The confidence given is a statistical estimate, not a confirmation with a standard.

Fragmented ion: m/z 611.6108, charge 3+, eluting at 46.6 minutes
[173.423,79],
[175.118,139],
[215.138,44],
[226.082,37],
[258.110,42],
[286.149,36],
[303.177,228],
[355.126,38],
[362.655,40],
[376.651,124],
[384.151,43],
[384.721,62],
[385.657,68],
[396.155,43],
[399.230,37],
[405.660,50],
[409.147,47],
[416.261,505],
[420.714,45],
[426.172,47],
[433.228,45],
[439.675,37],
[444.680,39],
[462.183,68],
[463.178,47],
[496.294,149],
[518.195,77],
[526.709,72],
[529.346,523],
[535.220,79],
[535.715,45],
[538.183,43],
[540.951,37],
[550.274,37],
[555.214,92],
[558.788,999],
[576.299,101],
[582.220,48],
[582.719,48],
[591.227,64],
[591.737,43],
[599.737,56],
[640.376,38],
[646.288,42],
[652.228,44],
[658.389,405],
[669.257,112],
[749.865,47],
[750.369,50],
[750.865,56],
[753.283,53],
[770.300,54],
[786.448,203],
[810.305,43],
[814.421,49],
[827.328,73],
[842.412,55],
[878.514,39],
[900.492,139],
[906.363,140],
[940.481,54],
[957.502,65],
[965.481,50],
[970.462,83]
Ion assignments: 175.118 = y1, 286.149 = y2-NH3, 303.177 = y2, 384.721 = y6-H2O++, 399.230 = y3-NH3, 416.261 = y3, 529.346 = y4, 640.376 = y5-H2O, 658.389 = y5, 786.448 = y6, 900.492 = y7, 940.481 = y8-NH3, 957.502 = y8
Putative peptide: (+42.01)-M(+15.99)NNNENTGNQEIIQR 99%
Modifications: acetylation on the N-terminus and oxidation on M1; Chemical formula: C71H117N25O30S; Mass error: -0.7 ppm; Share of listed intensity explained: 38%; Cleavages seen: 8 of 14; From protein: SseB family protein (WMQ36_28690, A0ABV1DF29); Organism: Enterocloster hominis

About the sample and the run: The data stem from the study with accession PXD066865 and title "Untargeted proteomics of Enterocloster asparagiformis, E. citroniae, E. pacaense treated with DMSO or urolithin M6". Sample details: material: cell lysate; treatment: vehicle (DMSO); time: 4 h. The peptides come from proteins digested with trypsin. Analysis was carried out on Orbitrap Fusion.